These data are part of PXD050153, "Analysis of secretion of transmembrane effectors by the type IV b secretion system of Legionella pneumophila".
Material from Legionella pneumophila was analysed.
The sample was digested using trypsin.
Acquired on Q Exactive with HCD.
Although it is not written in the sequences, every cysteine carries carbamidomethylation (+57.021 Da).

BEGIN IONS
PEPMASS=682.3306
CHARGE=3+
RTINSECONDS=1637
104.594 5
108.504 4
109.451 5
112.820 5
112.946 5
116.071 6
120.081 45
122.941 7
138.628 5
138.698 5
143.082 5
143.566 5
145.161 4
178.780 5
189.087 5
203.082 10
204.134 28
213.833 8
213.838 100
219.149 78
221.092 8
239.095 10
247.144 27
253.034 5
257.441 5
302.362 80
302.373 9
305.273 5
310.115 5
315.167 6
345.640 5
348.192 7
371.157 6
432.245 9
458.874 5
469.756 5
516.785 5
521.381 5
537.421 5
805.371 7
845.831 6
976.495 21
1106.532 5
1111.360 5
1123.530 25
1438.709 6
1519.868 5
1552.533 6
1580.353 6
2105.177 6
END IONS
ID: FVTSTGETVM(ox)TSQDIVEGK, fairly high, 90%
Calculated mass: 2043.9671 Da
Precursor error: +1.4 ppm
Share of listed intensity explained: 40%
Bonds covered: 6 of 18
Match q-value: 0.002
Residues the ladder does not order: F1-V2, S4-V9, T11-I15, V16-E17, G18-K19
What each peak is: 204.134 y2, 432.245 y4, 976.495 y9, 1123.530 y10, 247.144 b2, 348.192 b3, 315.167 y3-H2O, 805.371 b8-H2O, 1106.532 b11-CH4SO, 219.149 a2, 120.081 Imm-F